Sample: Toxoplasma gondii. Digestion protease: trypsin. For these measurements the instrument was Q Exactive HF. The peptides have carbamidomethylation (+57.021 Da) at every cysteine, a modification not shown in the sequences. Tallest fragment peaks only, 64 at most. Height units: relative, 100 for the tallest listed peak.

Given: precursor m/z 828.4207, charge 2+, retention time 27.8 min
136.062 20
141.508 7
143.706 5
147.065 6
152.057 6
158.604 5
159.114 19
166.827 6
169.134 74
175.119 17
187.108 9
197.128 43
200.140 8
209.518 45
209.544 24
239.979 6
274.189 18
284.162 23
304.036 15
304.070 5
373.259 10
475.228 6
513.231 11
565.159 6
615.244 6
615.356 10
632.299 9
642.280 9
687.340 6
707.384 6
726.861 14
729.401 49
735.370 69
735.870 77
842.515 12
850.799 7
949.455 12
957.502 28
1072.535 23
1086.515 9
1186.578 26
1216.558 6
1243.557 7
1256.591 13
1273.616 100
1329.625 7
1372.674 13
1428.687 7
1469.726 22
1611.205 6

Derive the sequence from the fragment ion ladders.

A precursor at m/z 828.4207 with charge 2+ means a neutral mass of 1654.827 Da.

From a start of water plus a proton (19.018), the y ions read from the C-terminal end:
y1 175.119: +156.101 = R
y2 274.189: +99.070 = V
y3 373.259: +99.070 = V
y5 615.356: +242.097 = possibly N + Q (order not shown)
y6 729.401: +114.045 = N
y8 957.502: +228.101 = possibly D + L/I, or E + V, or M + P, or N + N (order not shown)
y9 1072.535: +115.033 = D
y10 1186.578: +114.043 = N
y11 1273.616: +87.038 = S
y12 1372.674: +99.058 = V
y13 1469.726: +97.052 = P
MH+ - last y ion: 186.11 = possibly S + V (order not shown)

From a start of one proton (1.007), the b ions read from the N-terminal end:
b2 187.108: +186.101 = possibly S + V (order not shown)
b3 284.162: +97.054 = P

That gives {186.101}PVSND{228.101}N{242.097}VVR; these steps do not settle the rest.

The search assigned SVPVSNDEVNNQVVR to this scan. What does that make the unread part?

SV accounts for the 186.101 gap (calc. 186.100).
EV accounts for the 228.101 gap (calc. 228.111).
NQ accounts for the 242.097 gap (calc. 242.102).
The peptide's calculated mass is 1654.827 Da.

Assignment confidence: 99%
Assignments:
| m/z | ion |
|---|---|
| 159.114 | a2 |
| 169.134 | internal VP-CO |
| 175.119 | y1 |
| 187.108 | b2 |
| 197.128 | internal VP |
| 274.189 | y2 |
| 284.162 | b3 |
| 373.259 | y3 |
| 513.231 | internal PVSND |
| 615.356 | y5 |
| 726.861 | y13-NH3²⁺ |
| 729.401 | y6 |
| 735.370 | y13²⁺ |
| 735.870 | y13²⁺ 13C |
| 957.502 | y8 |
| 1072.535 | y9 |
| 1186.578 | y10 |
| 1256.591 | y11-NH3 |
| 1273.616 | y11 |
| 1372.674 | y12 |
| 1469.726 | y13 |